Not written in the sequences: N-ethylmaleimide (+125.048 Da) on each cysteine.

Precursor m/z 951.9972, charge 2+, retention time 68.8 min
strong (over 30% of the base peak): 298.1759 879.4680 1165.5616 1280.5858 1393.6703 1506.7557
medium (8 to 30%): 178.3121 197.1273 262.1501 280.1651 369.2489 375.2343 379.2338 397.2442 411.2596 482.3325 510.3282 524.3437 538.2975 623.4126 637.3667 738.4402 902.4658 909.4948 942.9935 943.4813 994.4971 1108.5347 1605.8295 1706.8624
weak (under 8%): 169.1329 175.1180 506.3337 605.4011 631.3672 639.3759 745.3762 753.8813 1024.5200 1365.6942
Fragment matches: y(1) +R = 175.1180 | y(2) +S = 262.1501 | y(3) +L = 375.2343 | y(4) +Y = 538.2975 | y(5) +V = 637.3667 | y(8) +GGQ = 879.4680 | y(9) +D = 994.4971 | y(10) +N = 1108.5347 | y(11) +G = 1165.5616 | y(12) +D = 1280.5858 | y(13) +L = 1393.6703 | y(14) +L = 1506.7557 | y(14)++ = 753.8813 | y(15) +V = 1605.8295 | y(16) +T = 1706.8624 | y(17)++ +P = 902.4658 | b(2) +VP = 197.1273 | b(3) +T = 298.1759 | b(4) +V = 397.2442 | b(5) +L = 510.3282 | b(6) +L = 623.4126 | b(7) +D = 738.4402 | b(9) +GN = 909.4948 | b(14) = 1365.6942 | b(3)-H2O = 280.1651 | b(4)-H2O = 379.2338 | b(6)-H2O = 605.4011 | a(2) = 169.1329 | a(4) = 369.2489 | a(5) = 482.3325 | parent-H2O++ = 942.9935 | parent-NH3++ = 943.4813 | int(PTVL) = 411.2596 | int(PTVLL) = 524.3437
Sequences that fit:
- VPTVLLDGNDGGQVYLSR 99%
Monoisotopic mass: 1901.9847 Da; Error: -2.5 ppm; Share of listed intensity explained: 95%; Backbone bonds with an ion: 15 of 17; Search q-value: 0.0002; Observed mass: 1901.980 Da

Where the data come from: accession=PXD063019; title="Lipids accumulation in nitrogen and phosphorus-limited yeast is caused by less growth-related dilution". The study covers Yarrowia lipolytica and Rhodotorula toruloides. The proteins had been digested by trypsin. Peptides were fragmented with HCD.